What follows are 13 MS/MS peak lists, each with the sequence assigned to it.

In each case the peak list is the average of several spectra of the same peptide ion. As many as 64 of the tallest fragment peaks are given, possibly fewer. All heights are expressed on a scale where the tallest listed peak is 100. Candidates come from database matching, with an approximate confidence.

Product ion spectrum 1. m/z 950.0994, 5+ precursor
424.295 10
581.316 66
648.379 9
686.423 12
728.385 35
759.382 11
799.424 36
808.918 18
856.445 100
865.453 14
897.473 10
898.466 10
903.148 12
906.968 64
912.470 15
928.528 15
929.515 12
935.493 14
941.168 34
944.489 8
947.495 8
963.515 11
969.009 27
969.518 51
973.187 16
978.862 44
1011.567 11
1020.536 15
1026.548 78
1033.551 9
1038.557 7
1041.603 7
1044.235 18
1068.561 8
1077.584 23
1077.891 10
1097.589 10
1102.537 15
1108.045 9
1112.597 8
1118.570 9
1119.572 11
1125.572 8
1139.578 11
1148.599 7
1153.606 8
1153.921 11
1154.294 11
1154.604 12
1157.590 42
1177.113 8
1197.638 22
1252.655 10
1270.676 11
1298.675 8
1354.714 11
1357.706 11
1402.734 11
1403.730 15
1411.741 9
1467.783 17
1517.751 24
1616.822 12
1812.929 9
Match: KPVVYVGGGAITAGC[+57.0215]HQQLKETVEALNLPVVC[+57.0215]SLMGLGAFPATHR (confident, 99%)
Mods: carbamidomethylation on C15 and carbamidomethylation on C32
Organism: Escherichia coli
Matched peaks:
856.445	y8
1026.548	y10
581.316	y5
906.968	y17 2+
969.518	y9
978.862	b28 3+
1157.590	y11
799.424	y7
728.385	y6
941.168	b27 3+
969.009	b19 2+
1517.751	y14
1197.638	b23 2+
1044.235	b30 3+
808.918	y15 2+
1467.783	b28 2+
928.528	b10
1020.536	y19 2+
912.470	b18 2+
865.453	b25 3+
1616.822	y15
686.423	b6
929.515	b10 iso1
903.148	b26 3+
1357.706	y13
1139.578	y11-H2O
1402.734	b27-NH3 2+
759.382	y14 2+
963.515	y18 2+
1097.589	b21 2+
898.466	y17-NH3 2+
424.295	b4
1812.929	y17
1177.113	y22 2+
1112.597	y21 2+
1068.561	y20-NH3 2+
1041.603	b11

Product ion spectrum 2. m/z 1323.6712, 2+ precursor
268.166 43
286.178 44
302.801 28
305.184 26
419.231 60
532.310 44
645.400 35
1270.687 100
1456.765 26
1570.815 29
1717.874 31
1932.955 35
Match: LATLEWGSAFNWPEHYVIINGTK (fairly confident, 90%)
Mods: none
Organism: Escherichia coli
Matched peaks:
1270.687	y11
419.231	y4
286.178	b3
532.310	y5
268.166	b3-H2O
1932.955	y17
645.400	y6
1717.874	y14
1570.815	y13
305.184	y3
1456.765	y12

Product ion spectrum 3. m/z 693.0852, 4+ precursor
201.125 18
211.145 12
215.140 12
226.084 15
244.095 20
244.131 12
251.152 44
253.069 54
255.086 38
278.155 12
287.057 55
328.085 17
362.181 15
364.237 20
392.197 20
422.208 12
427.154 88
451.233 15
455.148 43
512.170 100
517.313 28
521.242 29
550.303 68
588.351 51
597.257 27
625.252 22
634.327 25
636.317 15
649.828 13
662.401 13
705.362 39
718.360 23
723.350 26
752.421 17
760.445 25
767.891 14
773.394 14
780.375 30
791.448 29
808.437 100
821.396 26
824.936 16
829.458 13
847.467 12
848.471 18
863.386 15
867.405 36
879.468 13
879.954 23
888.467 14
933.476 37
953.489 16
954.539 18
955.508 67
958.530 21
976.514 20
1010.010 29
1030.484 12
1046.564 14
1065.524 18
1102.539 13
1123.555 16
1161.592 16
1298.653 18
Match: LHLIANEPGTYDGISASYSGPGFSGMK (fairly confident, 90%)
Mods: none
Organism: Escherichia coli
Matched peaks:
251.152	b2
867.405	y9
780.375	y8
791.448	b7
723.350	y7
364.237	b3
362.181	y7 2+
1046.564	b10
662.401	b6
278.155	y2
422.208	y4

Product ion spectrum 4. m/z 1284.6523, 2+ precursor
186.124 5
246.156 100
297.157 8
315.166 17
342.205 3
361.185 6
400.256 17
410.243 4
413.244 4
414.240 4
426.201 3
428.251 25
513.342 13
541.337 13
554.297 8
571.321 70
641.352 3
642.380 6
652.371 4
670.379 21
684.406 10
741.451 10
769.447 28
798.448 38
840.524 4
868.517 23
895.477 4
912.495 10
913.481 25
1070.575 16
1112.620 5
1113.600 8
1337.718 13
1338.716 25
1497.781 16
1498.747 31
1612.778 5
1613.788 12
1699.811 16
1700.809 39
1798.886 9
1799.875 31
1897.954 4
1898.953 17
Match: KGEILEVVSDC[+57.0215]PQSIN[+0.9840]NIPLDAR (confident, 98%)
Mods: carbamidomethylation on C11 and deamidation on N16
Organism: Escherichia coli
Matched peaks:
246.156	y2
571.321	y5
1700.809	y15
798.448	y7
1799.875	y16
1498.747	y13
769.447	b7
428.251	b4
1338.716	y12
913.481	y8
868.517	b8
670.379	b6
400.256	a4
315.166	b3
1898.953	y17
1070.575	b10
541.337	b5
513.342	a5
741.451	a7
684.406	y6
554.297	y5-NH3
1113.600	y10
297.157	b3-H2O
361.185	y3
642.380	a6
186.124	b2
840.524	a8
652.371	b6-H2O
410.243	b4-H2O
413.244	int GEIL
342.205	int LEV

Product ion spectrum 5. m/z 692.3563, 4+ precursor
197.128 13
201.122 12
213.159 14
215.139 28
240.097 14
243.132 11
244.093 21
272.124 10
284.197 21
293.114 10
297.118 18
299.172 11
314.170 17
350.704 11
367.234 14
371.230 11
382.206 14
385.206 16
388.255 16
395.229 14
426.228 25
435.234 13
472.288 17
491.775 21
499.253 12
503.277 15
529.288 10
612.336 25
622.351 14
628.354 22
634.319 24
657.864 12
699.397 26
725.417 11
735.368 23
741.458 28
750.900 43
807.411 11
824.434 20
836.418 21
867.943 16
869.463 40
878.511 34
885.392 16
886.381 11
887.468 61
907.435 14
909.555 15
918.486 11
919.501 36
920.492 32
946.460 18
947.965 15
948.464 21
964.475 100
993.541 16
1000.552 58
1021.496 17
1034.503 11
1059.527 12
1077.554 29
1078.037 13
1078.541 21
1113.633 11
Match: LAEQGIIFC[+57.0215]SFGEAIHDHPELVRK (confident, 99%)
Mods: carbamidomethylation on C9
Organism: Escherichia coli
Matched peaks:
750.900	y13 2+
878.511	y7
741.458	y6
612.336	b6
1078.541	y18 2+ iso1
948.464	y16 2+ iso1
284.197	int GII
824.434	y14 2+
314.170	b3
1021.496	y17 2+
993.541	y8
867.943	y15 2+
947.965	y16 2+
622.351	y10 2+
1078.037	y18 2+
499.253	b5
657.864	y11 2+
299.172	int QGI
725.417	b7
371.230	y6 2+

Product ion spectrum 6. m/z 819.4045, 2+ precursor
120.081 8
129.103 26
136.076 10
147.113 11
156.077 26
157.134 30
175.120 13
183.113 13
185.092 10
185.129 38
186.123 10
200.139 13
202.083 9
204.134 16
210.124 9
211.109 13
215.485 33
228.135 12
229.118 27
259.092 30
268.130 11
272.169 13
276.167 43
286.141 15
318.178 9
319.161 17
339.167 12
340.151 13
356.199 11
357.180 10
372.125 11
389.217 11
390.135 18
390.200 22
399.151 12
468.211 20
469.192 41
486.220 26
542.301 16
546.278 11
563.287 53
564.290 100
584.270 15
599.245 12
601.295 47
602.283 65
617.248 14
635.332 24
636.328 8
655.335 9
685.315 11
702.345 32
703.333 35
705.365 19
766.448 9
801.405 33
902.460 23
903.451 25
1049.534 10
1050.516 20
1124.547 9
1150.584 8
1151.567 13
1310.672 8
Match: LASNTTFTVTPDAN[+0.9840]GK (fairly confident, 90%) / LASN[+0.9840]TTFTVTPDANGK (doubtful, 10%)
The peaks do not settle the modification site.
Mods: deamidation on N14
Organism: Escherichia coli
Matched peaks for the first candidate:
602.283	y6
185.129	b2
703.333	y7
157.134	a2
129.103	y1-H2O
903.451	y9
390.200	y4
1050.516	y10
319.161	y3
204.134	y2
584.270	y6-H2O
272.169	b3
1151.567	y11
399.151	int PDAN[+0.9840]
685.315	y7-H2O
147.113	y1
186.123	y2-H2O
120.081	F immonium

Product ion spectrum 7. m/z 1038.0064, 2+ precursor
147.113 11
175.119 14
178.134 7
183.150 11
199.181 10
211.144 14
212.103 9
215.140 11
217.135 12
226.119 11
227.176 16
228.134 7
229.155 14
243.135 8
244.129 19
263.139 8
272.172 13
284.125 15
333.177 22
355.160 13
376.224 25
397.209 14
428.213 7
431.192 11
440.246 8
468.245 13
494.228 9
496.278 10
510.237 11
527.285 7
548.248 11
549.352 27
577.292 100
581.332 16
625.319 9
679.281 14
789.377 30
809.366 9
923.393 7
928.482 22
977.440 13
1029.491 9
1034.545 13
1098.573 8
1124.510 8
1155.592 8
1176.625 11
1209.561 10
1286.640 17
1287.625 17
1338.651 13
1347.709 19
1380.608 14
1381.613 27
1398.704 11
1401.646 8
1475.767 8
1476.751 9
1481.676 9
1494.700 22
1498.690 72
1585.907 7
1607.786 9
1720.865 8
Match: LIVNHPNYFGMPDPFGEK (confident, 99%)
Mods: none
Matched peaks:
577.292	y5
789.377	y7
333.177	y3
1286.640	b11
1287.625	b11 iso1
227.176	b2
977.440	y9
431.192	int PFGE
147.113	y1
199.181	a2
809.366	y14-H2O 2+
1481.676	b13-NH3
1029.491	prec-NH3 2+
1098.573	b9
1155.592	b10
1124.510	y10

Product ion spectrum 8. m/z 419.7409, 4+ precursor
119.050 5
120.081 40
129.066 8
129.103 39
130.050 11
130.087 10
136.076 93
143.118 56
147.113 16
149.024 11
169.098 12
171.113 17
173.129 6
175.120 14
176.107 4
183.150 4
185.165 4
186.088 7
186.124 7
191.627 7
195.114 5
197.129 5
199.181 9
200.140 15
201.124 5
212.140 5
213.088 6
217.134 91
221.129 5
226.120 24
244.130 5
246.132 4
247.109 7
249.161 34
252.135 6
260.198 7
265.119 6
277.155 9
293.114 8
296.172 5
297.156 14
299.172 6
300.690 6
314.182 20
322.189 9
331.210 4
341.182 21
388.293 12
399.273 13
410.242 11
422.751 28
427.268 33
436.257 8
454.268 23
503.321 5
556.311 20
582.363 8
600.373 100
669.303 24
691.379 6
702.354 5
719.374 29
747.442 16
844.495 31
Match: KGQIEYIPFPDKLK (confident, 99%)
Mods: none
Organism: Escherichia coli
Matched peaks:
600.373	y5
136.076	Y immonium
120.081	F immonium
129.103	y1-H2O
249.161	int YI-CO
427.268	b4
844.495	y7
719.374	b6
422.751	y7 2+
454.268	int PDKL
341.182	int PDK
556.311	b5
314.182	b3
747.442	y6
147.113	y1
297.156	b3-NH3
399.273	a4
388.293	y3
169.098	b2-NH3
410.242	b4-NH3
130.087	y1-NH3
277.155	int YI
293.114	int EY
582.363	y5-H2O
186.088	int GQ
260.198	y2
186.124	b2
299.172	int GQI
265.119	int EY-CO
691.379	a6
300.690	y5 2+
213.088	int PD
296.172	b3-H2O
702.354	b6-NH3
244.130	int DK
503.321	y4

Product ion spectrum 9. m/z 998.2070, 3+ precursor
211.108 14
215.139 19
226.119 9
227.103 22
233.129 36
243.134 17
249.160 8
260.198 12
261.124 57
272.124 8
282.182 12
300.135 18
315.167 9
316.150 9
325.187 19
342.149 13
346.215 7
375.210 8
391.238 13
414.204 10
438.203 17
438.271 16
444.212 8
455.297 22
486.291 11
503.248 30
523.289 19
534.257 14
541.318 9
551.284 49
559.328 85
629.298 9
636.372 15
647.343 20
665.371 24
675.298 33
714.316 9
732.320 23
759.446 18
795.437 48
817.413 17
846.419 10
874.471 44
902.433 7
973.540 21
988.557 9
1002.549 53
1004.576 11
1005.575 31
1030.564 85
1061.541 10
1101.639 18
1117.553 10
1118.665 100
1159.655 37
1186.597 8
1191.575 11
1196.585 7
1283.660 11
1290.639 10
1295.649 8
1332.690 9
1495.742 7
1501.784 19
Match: KLNVPENPIIPYIEGDGIGVDVTPAMLK (fairly confident, 90%)
Mods: none
Organism: Escherichia coli
Matched peaks:
1118.665	b10
1030.564	y10
559.328	y5
261.124	int PY
551.284	int PENPI
795.437	b7
874.471	y8
233.129	int PY-CO
675.298	int PYIEGD
1005.575	b9
503.248	int PYIE
227.103	int PE
455.297	b4
973.540	y9
325.187	int NPI
215.139	int IE-CO
1101.639	b10-NH3
759.446	y7
300.135	int PAM
438.203	int PENP
243.134	int IE
438.271	b4-NH3
391.238	y3
260.198	y2
988.557	b9-NH3
316.150	int DVT
272.124	int GVD

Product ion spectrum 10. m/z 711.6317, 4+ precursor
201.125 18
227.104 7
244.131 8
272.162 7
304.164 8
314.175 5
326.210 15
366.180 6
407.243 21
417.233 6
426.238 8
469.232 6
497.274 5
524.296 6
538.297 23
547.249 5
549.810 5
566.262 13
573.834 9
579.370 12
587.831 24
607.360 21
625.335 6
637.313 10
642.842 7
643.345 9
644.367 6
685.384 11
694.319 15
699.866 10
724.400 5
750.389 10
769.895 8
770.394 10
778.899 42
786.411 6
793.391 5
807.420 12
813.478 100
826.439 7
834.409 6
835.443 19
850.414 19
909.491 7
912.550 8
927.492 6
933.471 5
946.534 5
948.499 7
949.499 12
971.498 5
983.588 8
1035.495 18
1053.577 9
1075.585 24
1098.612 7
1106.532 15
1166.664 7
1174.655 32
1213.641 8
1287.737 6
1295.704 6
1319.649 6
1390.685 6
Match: LKDLHPELEVIGTNADDAVPHYLRK (confident, 99%)
Mods: none
Organism: Escherichia coli
Matched peaks:
813.478	y6
778.899	y14 2+
1174.655	b10
1075.585	b9
587.831	b10 2+
538.297	b9 2+
407.243	y6 2+
607.360	b5
835.443	y15 2+
949.499	y17 2+
579.370	y4
770.394	y14-NH3 2+
750.389	y13 2+
699.866	y12 2+
643.345	y11 2+ iso1
1213.641	y10
983.588	y8
769.895	y14-H2O 2+
912.550	y7
244.131	int KD
642.842	y11 2+
1098.612	y9
826.439	y15-H2O 2+
272.162	int IGT
227.104	int PE
644.367	b11 2+
469.232	int PELE
1287.737	b11
366.180	int DLH
417.233	b7 2+
549.810	y9 2+
946.534	b8

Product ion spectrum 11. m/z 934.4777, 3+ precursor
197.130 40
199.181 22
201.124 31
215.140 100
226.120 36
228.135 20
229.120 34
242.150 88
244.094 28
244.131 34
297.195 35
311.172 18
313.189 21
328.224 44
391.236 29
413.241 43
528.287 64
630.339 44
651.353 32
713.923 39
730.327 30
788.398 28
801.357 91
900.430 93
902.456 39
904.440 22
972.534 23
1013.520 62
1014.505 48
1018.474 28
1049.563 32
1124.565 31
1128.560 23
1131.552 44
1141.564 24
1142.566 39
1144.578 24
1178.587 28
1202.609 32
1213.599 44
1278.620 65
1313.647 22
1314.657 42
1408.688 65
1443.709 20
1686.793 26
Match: LDALLIHSGELFN[+0.9840]VFLDDHPYPFK (fairly confident, 90%)
Mods: deamidation on N13
Organism: Escherichia coli
Matched peaks:
1278.620	y10
1131.552	y9
413.241	b4
229.120	b2
651.353	y5
1049.563	b10
201.124	a2
1124.565	b20 2+
391.236	y3
1018.474	y8

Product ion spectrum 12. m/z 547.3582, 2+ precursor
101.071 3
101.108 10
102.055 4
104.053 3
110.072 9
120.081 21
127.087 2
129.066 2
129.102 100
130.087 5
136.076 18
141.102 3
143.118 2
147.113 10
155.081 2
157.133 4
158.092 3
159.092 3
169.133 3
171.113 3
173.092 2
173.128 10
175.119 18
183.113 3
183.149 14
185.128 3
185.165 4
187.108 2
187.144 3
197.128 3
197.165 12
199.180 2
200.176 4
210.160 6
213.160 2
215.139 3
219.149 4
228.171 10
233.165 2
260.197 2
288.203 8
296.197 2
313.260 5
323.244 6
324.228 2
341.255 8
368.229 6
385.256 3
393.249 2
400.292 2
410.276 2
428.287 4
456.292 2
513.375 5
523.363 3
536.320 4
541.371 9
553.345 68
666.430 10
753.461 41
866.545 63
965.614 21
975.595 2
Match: KVISLPAPLR (confident, 99%)
Mods: none
Organism: Escherichia coli
Matched peaks:
553.345	y5
866.545	y8
753.461	y7
965.614	y9
175.119	y1
228.171	b2
666.430	y6
101.108	a1
541.371	b5
341.255	b3
288.203	y2
368.229	y3-NH3
323.244	b3-H2O
210.160	b2-H2O
513.375	a5
313.260	a3
536.320	y5-NH3
200.176	a2
185.165	int VI-CO
428.287	b4
158.092	y1-NH3
523.363	b5-H2O
385.256	y3
213.160	int VI
456.292	y4
410.276	b4-H2O
324.228	b3-NH3
400.292	a4

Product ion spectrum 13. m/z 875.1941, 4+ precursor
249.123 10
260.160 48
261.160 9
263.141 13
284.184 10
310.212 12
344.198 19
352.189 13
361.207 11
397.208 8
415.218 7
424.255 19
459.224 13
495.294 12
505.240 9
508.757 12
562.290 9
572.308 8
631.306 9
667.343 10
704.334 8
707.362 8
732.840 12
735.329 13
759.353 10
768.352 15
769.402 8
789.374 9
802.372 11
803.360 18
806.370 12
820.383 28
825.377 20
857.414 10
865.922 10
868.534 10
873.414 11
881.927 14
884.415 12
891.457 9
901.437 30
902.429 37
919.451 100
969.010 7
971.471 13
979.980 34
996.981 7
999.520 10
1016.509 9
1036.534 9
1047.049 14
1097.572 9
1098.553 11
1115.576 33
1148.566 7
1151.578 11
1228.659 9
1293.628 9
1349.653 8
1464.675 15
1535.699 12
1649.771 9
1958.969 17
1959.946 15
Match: LATEFSGNVPVLNAGDGSNQHPTQTLLDLFTIQ (fairly confident, 90%)
Mods: none
Organism: Escherichia coli
Matched peaks:
919.451	b9
260.160	y2
902.429	b9-NH3
1115.576	b11
901.437	b9-H2O
820.383	b8
424.255	int PVLN
803.360	b8-NH3
495.294	int PVLNA
310.212	int PVL
802.372	b8-H2O
1098.553	b11-NH3
361.207	y3
249.123	int FT
562.290	b5
631.306	b6-H2O
1097.572	b11-H2O
891.457	a9
1228.659	b12
1016.509	b10
261.160	int LF
397.208	b4-H2O
415.218	b4

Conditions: The sample is from Escherichia coli. How were the ions fragmented? By HCD.